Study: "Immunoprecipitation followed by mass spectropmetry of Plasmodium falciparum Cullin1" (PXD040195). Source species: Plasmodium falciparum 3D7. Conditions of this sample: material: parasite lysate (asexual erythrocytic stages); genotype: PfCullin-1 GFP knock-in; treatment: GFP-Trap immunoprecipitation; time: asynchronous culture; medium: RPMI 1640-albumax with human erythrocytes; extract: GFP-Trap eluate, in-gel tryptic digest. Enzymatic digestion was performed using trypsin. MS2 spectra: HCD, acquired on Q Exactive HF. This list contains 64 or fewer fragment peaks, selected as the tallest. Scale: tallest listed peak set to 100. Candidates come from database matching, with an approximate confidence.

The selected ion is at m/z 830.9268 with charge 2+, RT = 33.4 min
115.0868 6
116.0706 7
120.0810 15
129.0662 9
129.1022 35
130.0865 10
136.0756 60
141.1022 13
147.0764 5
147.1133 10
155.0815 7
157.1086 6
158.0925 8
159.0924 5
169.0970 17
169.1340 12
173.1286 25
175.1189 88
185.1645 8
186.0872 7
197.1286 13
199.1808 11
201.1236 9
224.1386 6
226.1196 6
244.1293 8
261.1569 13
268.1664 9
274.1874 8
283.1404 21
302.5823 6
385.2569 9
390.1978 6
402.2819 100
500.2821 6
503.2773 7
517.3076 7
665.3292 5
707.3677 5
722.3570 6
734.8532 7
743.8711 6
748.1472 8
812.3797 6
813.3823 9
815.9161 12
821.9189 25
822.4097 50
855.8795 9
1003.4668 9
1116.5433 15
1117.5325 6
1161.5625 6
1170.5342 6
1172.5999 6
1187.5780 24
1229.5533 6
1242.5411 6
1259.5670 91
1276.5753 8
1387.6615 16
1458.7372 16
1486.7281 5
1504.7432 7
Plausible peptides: unassigned
Observed mass: 1659.839 Da